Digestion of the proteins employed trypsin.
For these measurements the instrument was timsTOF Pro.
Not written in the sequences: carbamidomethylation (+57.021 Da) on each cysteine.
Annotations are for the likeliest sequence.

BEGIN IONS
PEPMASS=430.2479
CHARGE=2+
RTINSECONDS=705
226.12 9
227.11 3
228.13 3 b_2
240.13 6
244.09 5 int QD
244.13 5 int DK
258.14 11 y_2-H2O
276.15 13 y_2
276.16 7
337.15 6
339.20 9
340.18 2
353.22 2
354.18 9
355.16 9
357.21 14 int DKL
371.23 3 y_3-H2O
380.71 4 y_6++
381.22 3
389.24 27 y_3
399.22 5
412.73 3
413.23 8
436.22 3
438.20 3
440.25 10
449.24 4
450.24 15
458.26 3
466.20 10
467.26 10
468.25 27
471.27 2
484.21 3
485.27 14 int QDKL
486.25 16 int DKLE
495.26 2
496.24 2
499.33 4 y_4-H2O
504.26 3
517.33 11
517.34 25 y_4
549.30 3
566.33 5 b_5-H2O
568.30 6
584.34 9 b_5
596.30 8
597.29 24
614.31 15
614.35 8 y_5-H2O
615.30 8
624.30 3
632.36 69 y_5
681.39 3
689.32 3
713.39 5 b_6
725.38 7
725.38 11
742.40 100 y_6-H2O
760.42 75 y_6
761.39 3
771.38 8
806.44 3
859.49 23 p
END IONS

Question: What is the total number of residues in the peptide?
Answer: A total of 7 residues.

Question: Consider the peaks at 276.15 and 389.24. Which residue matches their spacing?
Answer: The residue mass of leucine or isoleucine (L/I) is 113.08, which matches the gap of 113.09.

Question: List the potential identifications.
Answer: VQDKLEK (99%)

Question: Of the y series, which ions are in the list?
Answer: y2, y3, y4, y5 and y6.

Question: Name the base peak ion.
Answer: m/z 742.40 is y_6-H2O: the last 6 residues (QDKLEK), charge 1+ after loss of water.

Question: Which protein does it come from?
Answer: GTPase Der (der, A0A0H3CA55), residues 242 to 248.

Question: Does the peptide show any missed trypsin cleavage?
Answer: Cleavage did not occur after K4; the total is 1.